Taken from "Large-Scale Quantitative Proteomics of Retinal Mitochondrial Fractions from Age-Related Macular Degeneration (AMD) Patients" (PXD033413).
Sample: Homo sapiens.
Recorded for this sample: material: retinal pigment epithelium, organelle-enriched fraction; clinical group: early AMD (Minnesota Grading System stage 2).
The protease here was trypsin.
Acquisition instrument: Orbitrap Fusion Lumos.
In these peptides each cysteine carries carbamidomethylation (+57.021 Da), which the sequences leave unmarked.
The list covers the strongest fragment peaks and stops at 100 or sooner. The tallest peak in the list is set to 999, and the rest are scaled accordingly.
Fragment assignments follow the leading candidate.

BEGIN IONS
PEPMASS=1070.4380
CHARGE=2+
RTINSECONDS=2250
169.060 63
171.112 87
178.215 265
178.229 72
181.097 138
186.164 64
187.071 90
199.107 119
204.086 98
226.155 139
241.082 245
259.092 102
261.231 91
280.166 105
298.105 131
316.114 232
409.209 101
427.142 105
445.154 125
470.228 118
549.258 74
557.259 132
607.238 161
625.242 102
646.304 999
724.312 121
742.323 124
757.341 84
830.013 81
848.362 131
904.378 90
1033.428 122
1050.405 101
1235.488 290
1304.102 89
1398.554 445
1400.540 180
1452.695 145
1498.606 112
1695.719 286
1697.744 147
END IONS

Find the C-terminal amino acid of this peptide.
A, that is, alanine.

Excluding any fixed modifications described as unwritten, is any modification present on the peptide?
Negative.

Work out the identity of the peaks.
646.304 y6, 904.378 y8, 1033.428 y9, 1235.488 y11, 1398.554 y12, 1695.719 y15, 848.362 y15++, 187.071 b2, 316.114 b3, 445.154 b4, 742.323 b7, 757.341 y7-H2O, 169.060 b2-H2O, 298.105 b3-H2O, 427.142 b4-H2O, 625.242 b6-H2O, 724.312 b7-H2O, 171.112 internal PT-CO, 181.097 internal PT-H2O, 199.107 internal PT, 226.155 internal PK, 241.082 internal EE-H2O, 259.092 internal EE, 557.259 internal PKDES

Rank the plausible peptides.
EGEEPTVYSDEEEPKDESA - high, 99%

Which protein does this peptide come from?
Membrane-associated progesterone receptor component 1 (PGRMC1, O00264), residues 173 to 191.

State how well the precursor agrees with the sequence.
With a calculated m/z of 1070.4399, the error comes to -1.7 ppm.

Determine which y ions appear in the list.
y6, y8, y9, y11, y12 and y15.